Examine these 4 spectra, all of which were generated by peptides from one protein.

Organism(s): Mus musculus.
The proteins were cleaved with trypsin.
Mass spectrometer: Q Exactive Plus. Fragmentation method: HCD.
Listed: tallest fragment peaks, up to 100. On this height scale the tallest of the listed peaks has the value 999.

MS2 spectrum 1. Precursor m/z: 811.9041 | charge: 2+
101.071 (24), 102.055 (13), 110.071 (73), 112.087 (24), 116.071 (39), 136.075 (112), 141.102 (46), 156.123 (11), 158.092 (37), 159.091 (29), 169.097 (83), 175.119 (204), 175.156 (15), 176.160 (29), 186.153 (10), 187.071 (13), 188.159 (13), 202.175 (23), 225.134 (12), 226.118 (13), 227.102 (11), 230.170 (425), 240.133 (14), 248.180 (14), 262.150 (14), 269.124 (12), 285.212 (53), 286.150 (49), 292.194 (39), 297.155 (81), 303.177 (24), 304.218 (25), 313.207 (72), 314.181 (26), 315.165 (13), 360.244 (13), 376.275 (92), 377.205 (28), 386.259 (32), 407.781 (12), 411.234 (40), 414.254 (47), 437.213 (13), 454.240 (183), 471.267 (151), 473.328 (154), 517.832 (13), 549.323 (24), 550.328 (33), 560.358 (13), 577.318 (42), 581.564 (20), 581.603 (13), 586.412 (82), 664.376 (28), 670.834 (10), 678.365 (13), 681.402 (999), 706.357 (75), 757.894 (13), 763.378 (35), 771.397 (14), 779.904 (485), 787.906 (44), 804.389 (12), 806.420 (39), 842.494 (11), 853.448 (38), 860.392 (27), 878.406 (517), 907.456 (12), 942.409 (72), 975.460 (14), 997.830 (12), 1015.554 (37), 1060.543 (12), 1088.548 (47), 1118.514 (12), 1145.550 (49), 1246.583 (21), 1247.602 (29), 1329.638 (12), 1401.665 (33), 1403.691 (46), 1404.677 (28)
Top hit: (+229.16)-M(+15.99)TYEGDPIPAQR
Chance of being right: 99%
Matched peaks: imm(Q) at 101.071 | imm(E) at 102.055 | imm(R-NH3) at 112.087 | imm(Y) at 136.075 | y(1)-NH3 at 158.092 | y(1) at 175.119 | cleaved tag at 230.170 | y(2)-NH3 at 286.150 | PAQ internal at 297.155 | y(2) at 303.177 | b(1) at 377.205 | b(2)-CH4SO at 414.254 | y(4)-NH3 at 454.240 | y(4) at 471.267 | b(3)-CH4SO at 577.318 | y(6)-NH3 at 664.376 | y(6) at 681.402 | b(4)-CH4SO at 706.357 | b(5)-CH4SO at 763.378 | precursor-CH4SO^2 at 779.904 | y(8) at 853.448 | b(6)-CH4SO at 878.406 | b(6) at 942.409 | b(7)-CH4SO at 975.460 | b(8)-CH4SO at 1088.548 | y(10) at 1145.550

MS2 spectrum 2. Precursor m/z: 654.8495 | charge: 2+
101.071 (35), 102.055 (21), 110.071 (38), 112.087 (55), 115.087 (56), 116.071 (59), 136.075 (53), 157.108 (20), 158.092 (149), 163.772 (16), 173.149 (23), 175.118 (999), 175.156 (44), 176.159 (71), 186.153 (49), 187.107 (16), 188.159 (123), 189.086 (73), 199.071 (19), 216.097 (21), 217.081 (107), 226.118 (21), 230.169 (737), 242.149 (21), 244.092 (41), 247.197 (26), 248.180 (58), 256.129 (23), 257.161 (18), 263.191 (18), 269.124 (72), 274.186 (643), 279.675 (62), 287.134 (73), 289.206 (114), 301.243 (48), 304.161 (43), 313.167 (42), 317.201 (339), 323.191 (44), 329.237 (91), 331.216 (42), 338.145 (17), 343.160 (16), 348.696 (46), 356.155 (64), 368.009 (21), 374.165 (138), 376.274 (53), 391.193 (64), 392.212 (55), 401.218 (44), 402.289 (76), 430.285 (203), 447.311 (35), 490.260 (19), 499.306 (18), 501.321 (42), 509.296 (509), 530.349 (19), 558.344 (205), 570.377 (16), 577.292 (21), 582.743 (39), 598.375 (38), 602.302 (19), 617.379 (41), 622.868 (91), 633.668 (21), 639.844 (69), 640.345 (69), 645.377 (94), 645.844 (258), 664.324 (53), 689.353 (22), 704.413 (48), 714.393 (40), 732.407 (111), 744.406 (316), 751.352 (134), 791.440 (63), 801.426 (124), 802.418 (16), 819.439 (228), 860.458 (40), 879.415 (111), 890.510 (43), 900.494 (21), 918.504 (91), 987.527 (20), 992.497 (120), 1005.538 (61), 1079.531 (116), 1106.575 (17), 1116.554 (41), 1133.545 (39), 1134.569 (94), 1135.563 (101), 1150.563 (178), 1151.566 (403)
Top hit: (+229.16)-SLQSSSVSER
Chance of being right: 99%
Matched peaks: imm(Q) at 101.071 | imm(E) at 102.055 | imm(R-NH3) at 112.087 | y(1)-H2O at 157.108 | y(1)-NH3 at 158.092 | y(1) at 175.118 | SV internal at 187.107 | SE-CO internal at 189.086 | SE-H2O internal at 199.071 | QS internal at 216.097 | SE internal at 217.081 | cleaved tag at 230.169 | LQ internal at 242.149 | y(2)-NH3 at 287.134 | a(1) at 289.206 | y(2) at 304.161 | b(1) at 317.201 | y(3)-NH3 at 374.165 | y(3) at 391.193 | a(2) at 402.289 | b(2) at 430.285 | y(4) at 490.260 | a(3) at 530.349 | b(3) at 558.344 | y(5) at 577.292 | a(4) at 617.379 | b(4) at 645.377 | precursor-H2O^2 at 645.844 | y(6) at 664.324 | a(5) at 704.413 | b(5)-H2O at 714.393 | b(5) at 732.407 | y(7) at 751.352 | a(6) at 791.440 | b(6)-H2O at 801.426 | b(6)-NH3 at 802.418 | b(6) at 819.439 | y(8) at 879.415 | a(7) at 890.510 | b(7)-H2O at 900.494 | b(7) at 918.504 | b(8)-H2O at 987.527 | y(9) at 992.497 | b(8) at 1005.538

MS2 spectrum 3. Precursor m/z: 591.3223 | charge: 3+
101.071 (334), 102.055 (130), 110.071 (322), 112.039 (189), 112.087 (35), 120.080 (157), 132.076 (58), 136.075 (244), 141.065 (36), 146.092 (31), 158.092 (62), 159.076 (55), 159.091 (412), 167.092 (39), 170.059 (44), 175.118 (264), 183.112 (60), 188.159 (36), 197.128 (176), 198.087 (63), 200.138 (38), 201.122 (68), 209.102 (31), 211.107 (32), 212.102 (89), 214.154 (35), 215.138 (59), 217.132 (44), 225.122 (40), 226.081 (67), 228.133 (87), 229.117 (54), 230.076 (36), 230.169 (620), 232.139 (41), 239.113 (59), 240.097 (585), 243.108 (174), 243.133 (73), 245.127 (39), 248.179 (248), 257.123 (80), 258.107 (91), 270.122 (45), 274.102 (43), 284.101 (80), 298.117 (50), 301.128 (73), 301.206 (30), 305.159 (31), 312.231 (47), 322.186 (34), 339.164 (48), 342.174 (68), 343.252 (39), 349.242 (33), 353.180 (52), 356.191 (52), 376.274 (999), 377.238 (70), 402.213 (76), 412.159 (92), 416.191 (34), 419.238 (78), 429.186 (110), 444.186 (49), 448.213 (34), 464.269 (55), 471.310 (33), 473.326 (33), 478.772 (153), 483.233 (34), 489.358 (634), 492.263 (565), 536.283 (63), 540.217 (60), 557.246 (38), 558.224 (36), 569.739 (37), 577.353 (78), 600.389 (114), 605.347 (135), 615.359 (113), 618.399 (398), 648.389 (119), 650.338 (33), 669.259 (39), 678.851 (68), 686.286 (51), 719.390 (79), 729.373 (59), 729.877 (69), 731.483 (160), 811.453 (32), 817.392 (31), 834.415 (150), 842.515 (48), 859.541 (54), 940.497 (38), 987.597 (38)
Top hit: (+42.01)-SQWNQVQQLEIK(+229.16)
Chance of being right: 99%
Matched peaks: imm(Q) at 101.071 | a(1) at 102.055 | imm(W) at 159.091 | cleaved tag at 230.169 | b(2)-H2O at 240.097 | b(2) at 258.107 | NQV internal at 342.174 | QVQ internal at 356.191 | y(1) at 376.274 | a(3) at 416.191 | QWN internal at 429.186 | b(3) at 444.186 | y(2) at 489.358 | b(4)-H2O at 540.217 | QWNQ internal at 557.246 | b(4) at 558.224 | y(3)-H2O at 600.389 | y(3) at 618.399 | b(5)-NH3 at 669.259 | b(5) at 686.286 | y(4) at 731.483 | y(5)-NH3 at 842.515 | y(5) at 859.541 | y(6) at 987.597

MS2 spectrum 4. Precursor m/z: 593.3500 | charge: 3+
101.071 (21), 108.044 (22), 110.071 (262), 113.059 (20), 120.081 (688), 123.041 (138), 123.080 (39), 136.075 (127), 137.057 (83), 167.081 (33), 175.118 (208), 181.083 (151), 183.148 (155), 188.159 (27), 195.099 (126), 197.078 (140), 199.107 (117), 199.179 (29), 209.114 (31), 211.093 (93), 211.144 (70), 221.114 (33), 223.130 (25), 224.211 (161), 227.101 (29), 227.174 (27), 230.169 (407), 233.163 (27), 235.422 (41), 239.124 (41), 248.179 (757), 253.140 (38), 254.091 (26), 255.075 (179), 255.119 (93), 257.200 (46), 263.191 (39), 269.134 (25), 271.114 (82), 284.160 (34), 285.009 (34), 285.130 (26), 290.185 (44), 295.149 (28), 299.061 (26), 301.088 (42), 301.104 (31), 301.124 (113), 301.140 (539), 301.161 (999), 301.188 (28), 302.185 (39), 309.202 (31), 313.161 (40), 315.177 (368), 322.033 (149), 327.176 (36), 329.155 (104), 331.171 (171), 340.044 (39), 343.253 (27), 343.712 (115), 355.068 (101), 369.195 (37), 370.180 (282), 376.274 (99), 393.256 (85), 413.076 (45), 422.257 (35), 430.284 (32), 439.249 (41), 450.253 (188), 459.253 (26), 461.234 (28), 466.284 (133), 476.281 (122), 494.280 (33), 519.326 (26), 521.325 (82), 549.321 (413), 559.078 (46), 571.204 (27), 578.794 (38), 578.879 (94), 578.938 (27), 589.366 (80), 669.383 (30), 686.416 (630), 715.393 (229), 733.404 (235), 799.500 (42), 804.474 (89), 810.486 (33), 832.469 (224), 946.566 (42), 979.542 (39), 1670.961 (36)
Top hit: (+229.16)-GYVPSVFIPISTIR
Chance of being right: 99%
Matched peaks: imm(F) at 120.081 | imm(Y) at 136.075 | y(1) at 175.118 | cleaved tag at 230.169 | VPS internal at 284.160 | y(6)^2 at 343.712 | a(2) at 422.257 | b(2) at 450.253 | y(4)-NH3 at 459.253 | y(4) at 476.281 | a(3) at 521.325 | b(3) at 549.321 | y(5) at 589.366 | y(6)-NH3 at 669.383 | y(6) at 686.416 | b(5)-H2O at 715.393 | b(5) at 733.404 | y(7) at 799.500 | a(6) at 804.474 | b(6) at 832.469 | y(8) at 946.566 | b(7) at 979.542

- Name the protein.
  Signal transducer and activator of transcription 4 (Stat4, P42228).

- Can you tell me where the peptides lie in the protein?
  SQWNQVQQLEIK (2-13), SLQSSSVSER (130-139), MTYEGDPIPAQR (287-298), GYVPSVFIPISTIR (693-706).

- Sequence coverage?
  They account for 48 of the protein's 749 residues (6%).